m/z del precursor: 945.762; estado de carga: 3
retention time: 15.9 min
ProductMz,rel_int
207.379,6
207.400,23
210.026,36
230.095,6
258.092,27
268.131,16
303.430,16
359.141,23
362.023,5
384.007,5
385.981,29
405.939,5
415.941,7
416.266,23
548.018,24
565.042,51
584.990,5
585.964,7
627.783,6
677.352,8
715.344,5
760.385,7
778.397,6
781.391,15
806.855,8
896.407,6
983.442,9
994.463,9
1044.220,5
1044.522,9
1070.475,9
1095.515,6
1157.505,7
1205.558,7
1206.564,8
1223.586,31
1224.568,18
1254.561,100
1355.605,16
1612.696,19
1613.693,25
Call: KSSSSVTTSETQPC[Carbamidomethyl]TPSSSDYSDLQR
ID confidence: high, 99%
Elemental formula: C113H183N33O50S
Theoretical neutral mass: 2834.2512 Da
Intensity explained: 58%
Backbone bonds with an ion: 13 of 25
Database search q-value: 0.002
Protein: Vasodilator-stimulated phosphoprotein (VASP, P50552)
Organism: Homo sapiens
Measured neutral mass: 2834.264 Da
Peptide ends: one end was not made by the enzyme
Order not fixed by the main ion series: K1-T7, S9-E10, P13-C14, Y21-D23, L24-R26
Fragment annotation:
416.266: y3
781.391: y6
896.407: y7
983.442: y8
1070.475: y9
1157.505: y10
1254.561: y11
627.783: y11++
1355.605: y12
1612.696: y14
806.855: y14++
677.352: b7
778.397: b8
994.463: b10
1095.515: b11
1223.586: b12
760.385: b8-H2O
1205.558: b12-H2O
1206.564: b12-NH3
230.095: internal-PC[Carbamidomethyl]-CO
258.092: internal-PC[Carbamidomethyl]
359.141: internal-PC[Carbamidomethyl]T
1613.693: y14 M+1

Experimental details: Taxon: Homo sapiens. Recorded for this sample: strain: HEK293; material: immunoprecipitated Myc-VASP gel band; genotype: overexpression of Myc-tagged human VASP; treatment: MG-132; dose: 10 µM; time: 1 h; extract: Myc immunoprecipitation. Proteins were cut into peptides with trypsin. MS instrument: Q Exactive HF | fragmentation: HCD.